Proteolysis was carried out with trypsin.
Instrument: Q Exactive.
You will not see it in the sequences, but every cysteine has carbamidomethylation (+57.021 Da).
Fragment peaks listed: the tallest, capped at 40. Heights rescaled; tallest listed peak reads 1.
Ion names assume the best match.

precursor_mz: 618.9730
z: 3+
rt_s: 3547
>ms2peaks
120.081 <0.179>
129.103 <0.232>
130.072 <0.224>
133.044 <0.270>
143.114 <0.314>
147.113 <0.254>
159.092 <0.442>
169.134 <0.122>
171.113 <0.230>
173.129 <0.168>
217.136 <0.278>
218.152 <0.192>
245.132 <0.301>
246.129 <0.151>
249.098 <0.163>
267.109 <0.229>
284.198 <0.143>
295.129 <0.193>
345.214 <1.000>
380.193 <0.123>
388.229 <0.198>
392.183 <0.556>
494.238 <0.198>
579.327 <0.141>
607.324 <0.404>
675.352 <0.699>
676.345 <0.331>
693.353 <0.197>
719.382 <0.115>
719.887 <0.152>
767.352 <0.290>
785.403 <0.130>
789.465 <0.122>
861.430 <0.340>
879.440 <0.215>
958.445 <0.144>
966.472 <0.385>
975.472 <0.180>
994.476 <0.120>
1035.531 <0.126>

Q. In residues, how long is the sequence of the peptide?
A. Residues: 16.

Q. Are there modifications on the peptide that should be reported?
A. No modification to report.

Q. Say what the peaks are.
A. {"129.103": "y(1)-H2O+", "133.044": "immonium C(cam)", "147.113": "y(1)+", "159.092": "immonium W", "171.113": "int LG", "249.098": "b(2)-H2O+", "267.109": "b(2)+", "345.214": "y(3)+", "380.193": "b(3)+", "494.238": "b(5)+", "579.327": "a(6)+", "607.324": "b(6)+", "675.352": "y(6)+", "767.352": "b(7)+", "861.430": "y(7)+", "958.445": "y(8)-NH3+", "975.472": "y(8)+", "994.476": "b(9)+"}

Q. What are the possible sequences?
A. EHLGGICLNWGCIPTK
Conf.: secure

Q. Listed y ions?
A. y1, y3, y6, y7 and y8.

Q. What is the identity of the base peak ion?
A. Identity of m/z 345.214: y(3)+ - the last 3 residues (PTK), charge 1+.